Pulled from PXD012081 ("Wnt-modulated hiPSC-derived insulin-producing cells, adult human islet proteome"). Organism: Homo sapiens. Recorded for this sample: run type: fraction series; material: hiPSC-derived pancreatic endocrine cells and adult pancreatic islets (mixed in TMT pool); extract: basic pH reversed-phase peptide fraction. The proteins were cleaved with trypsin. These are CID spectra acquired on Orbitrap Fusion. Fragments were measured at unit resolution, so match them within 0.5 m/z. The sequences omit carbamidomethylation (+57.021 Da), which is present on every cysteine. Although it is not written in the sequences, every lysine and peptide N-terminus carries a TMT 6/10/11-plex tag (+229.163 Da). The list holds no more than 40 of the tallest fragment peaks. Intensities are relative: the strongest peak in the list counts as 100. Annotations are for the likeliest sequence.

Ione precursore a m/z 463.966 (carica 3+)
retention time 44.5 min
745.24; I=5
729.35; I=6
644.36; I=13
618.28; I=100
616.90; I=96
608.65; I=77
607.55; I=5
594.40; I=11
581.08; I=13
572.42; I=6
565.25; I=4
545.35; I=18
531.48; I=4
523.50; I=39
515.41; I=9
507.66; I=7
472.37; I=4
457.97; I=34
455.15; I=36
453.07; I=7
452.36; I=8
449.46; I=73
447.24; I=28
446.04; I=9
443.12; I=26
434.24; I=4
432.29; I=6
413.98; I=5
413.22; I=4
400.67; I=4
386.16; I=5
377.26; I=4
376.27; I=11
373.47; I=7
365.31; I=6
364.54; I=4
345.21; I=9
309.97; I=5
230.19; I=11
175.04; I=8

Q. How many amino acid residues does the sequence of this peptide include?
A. It has 8 residues.

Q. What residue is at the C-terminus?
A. Arginine [R].

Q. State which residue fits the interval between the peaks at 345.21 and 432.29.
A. Gap: 87.08 | Match: serine (S) | Residue mass: 87.03

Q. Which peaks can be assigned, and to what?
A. [(175.04, "y1"), (345.21, "b1"), (432.29, "b2"), (457.97, "p-H2O+++"), (515.41, "y2-NH3"), (523.50, "y7++"), (545.35, "b3"), (608.65, "b7++"), (644.36, "b4")]

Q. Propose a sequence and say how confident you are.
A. DSLVTLKR
Conf.: very strong
Lower-ranked matches: none

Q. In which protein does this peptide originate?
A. Intersectin-1 (ITSN1, Q15811), residues 563 to 570.